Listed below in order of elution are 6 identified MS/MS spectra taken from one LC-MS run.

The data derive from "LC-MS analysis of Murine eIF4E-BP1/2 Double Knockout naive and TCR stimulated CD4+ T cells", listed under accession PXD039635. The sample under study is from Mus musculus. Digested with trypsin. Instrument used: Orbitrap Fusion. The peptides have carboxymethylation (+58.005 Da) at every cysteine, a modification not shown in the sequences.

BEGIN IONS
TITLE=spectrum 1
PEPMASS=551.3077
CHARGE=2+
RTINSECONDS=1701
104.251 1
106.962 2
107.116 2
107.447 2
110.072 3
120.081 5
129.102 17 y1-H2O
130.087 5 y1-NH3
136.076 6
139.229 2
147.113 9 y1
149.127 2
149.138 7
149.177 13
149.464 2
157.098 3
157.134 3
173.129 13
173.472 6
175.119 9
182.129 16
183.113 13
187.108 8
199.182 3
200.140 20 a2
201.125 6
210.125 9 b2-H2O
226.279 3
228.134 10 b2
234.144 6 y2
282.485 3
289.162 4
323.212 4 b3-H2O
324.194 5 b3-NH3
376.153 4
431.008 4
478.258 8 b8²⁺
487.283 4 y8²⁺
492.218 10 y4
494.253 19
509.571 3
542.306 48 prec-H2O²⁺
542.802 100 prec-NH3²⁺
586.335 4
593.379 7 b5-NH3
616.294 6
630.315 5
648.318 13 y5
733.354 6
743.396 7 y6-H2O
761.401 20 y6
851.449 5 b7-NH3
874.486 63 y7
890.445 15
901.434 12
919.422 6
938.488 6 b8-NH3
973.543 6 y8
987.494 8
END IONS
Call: QVLIRPCSK
Conf.: 0.99
Also possible: n/a
Explained intensity: 62%; Protein match: Small ribosomal subunit protein uS8 (Rps15a, P62245); Taxon: Mus musculus; Neutral mass: 1100.601 Da; Residues the ladder does not order: P6-C7

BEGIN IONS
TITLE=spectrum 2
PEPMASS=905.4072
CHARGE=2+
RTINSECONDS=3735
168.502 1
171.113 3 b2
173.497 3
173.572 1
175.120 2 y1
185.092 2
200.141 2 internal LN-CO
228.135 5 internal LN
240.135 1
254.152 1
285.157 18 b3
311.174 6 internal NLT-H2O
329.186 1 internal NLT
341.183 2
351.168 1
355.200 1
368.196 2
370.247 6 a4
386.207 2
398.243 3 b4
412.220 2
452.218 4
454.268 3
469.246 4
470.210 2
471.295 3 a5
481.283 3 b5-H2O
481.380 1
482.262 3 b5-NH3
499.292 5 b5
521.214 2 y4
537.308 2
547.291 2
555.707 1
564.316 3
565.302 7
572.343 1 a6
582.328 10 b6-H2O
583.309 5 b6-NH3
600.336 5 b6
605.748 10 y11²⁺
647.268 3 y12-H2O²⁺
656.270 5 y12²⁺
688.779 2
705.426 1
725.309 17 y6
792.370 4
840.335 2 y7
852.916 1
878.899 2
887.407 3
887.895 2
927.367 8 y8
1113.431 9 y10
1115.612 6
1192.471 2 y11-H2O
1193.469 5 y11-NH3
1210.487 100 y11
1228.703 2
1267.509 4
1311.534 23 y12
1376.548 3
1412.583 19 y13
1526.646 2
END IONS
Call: GLNLTTPGESDGFCANR
Conf.: 0.99
Also possible: n/a
Explained intensity: 78%; Protein match: Coronin-7 (Coro7, Q9D2V7); Taxon: Mus musculus; Neutral mass: 1808.800 Da; Residues the ladder does not order: G1-L2, G8-E9, G12-F13, C14-N16

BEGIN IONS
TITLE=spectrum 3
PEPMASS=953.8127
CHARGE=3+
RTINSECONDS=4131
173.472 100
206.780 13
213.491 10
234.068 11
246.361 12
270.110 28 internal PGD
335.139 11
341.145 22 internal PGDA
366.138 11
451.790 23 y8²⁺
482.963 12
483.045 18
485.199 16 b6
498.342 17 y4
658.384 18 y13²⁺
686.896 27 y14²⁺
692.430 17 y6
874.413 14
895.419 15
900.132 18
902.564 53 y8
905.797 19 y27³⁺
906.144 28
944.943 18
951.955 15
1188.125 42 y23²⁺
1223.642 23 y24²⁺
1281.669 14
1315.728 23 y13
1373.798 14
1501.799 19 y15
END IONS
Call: GSPGDAPSNIYAEVEGPSGTAPIGHPILR
Conf.: 0.90
Also possible: n/a
Explained intensity: 51%; Protein match: SH2 domain-containing protein 2A (Sh2d2a, Q9QXK9); Taxon: Mus musculus; Neutral mass: 2858.416 Da; Residues the ladder does not order: G1-S2, P3-D5, P7-V14, P17-A21, P22-I23, G24-H25, P26-R29

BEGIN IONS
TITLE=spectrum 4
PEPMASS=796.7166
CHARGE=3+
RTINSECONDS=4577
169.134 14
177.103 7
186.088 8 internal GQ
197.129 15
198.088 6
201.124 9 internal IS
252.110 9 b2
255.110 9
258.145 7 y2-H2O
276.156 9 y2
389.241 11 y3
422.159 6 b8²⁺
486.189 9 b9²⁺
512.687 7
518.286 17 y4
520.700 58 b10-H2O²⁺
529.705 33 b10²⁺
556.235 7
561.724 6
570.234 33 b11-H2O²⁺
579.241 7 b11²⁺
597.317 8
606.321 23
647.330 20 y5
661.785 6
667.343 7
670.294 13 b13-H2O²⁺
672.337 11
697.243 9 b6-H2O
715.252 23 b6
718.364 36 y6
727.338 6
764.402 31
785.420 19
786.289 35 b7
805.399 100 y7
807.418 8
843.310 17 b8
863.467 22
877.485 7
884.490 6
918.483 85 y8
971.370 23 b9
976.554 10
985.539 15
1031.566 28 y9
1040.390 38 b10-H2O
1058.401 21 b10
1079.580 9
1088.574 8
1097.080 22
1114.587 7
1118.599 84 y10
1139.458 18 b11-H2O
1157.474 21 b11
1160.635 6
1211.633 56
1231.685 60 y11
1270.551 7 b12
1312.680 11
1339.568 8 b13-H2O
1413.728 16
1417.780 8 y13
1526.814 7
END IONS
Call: NHCSSQAGQSVISLLSAEELEK
Conf.: 0.99
Also possible: n/a
Explained intensity: 69%; Protein match: Pro-interleukin-16 (Il16, O54824); Taxon: Mus musculus; Neutral mass: 2387.128 Da; Residues the ladder does not order: N1-H2, C3-Q6, E21-K22
Likely co-fragmented peptide: VPPGGLENVLTTPETVLTGHTEK (3+), giving b2 197.129, y6 672.337, b8 764.402, y7 785.420, b9 863.467, y8 884.490, b10 976.554, y9 985.539, y10 1114.587, y11 1211.633, y12 1312.680, y13 1413.728, y14 1526.814

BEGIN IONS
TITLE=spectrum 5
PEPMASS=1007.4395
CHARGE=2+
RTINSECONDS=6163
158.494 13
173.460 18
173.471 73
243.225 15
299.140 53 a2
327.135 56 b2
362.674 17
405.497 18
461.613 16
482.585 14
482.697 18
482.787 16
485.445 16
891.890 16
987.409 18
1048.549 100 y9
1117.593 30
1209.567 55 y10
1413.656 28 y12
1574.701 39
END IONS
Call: YYLCGFCPAELFTNTR
Conf.: 0.90
Also possible: n/a
Explained intensity: 47%; Protein match: Luc7-like protein 3 (Luc7l3, Q5SUF2); Taxon: Mus musculus; Neutral mass: 2012.864 Da; Residues the ladder does not order: L3-C4, G5-F6, P8-R16

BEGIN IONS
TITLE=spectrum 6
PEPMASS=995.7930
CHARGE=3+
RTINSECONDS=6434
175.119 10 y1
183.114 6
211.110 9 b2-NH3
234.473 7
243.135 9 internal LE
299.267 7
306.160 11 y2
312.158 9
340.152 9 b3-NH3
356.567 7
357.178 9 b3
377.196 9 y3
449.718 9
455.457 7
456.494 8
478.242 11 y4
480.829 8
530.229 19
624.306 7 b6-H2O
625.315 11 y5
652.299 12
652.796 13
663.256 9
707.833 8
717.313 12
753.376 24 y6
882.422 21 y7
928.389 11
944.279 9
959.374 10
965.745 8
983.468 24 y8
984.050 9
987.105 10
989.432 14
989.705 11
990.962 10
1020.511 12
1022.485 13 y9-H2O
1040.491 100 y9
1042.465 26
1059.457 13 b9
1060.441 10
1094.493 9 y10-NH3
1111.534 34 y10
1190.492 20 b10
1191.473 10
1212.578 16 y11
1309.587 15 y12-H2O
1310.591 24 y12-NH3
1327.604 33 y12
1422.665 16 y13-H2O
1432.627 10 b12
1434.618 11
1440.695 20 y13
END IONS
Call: QVEVDAQQCMLEILDTAGTEQFTAMR
Conf.: 0.99
Also possible: n/a
Explained intensity: 62%; Protein match: Ras-related protein Rap-1b (Rap1b, Q99JI6); Taxon: Mus musculus; Neutral mass: 2984.357 Da; Residues the ladder does not order: Q1-E3, V4-C9, L11-E12